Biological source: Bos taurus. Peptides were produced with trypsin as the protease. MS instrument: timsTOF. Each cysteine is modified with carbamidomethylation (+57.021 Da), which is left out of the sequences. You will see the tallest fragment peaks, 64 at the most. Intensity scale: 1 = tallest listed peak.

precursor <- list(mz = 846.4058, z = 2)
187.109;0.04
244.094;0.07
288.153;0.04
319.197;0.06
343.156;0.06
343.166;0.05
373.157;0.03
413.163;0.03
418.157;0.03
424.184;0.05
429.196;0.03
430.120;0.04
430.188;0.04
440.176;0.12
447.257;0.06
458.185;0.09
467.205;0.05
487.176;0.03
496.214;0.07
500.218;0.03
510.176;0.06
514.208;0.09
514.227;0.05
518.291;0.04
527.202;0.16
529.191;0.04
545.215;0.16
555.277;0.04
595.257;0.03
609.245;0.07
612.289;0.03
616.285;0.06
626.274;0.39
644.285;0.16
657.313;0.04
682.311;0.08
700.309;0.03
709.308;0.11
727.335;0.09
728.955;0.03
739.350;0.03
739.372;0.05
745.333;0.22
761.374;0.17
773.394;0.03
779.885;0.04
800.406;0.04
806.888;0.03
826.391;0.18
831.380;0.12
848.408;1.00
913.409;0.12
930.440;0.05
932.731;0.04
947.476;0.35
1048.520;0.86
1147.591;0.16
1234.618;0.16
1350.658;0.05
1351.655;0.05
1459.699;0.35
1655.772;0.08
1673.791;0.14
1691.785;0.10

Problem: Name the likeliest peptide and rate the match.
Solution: DVQDSVTVSNEAQTAK
Conf.: high

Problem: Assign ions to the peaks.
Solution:
187.109  a2+
244.094  internal QD
288.153  internal SVT
319.197  y3+
343.166  b3+
430.188  a4+
440.176  b4-H2O+
447.257  y4+
458.185  b4+
518.291  y5+
527.202  b5-H2O+
545.215  b5+
626.274  b6-H2O+
644.285  b6+
739.350  y14++
745.333  b7+
761.374  y7+
779.885  y15-H2O++
826.391  b8-H2O+
831.380  y8-NH3+
848.408  y8+
913.409  b9-H2O+
930.440  y9-NH3+
947.476  y9+
1048.520  y10+
1147.591  y11+
1234.618  y12+
1459.699  y14-H2O+

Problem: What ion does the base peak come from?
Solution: m/z 848.408 is labelled y8+, which refers to the last 8 residues (SNEAQTAK), charge 1+.

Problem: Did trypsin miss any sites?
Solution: No, none.

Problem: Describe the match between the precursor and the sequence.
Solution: Expected m/z 846.4078; deviation -2.3 ppm.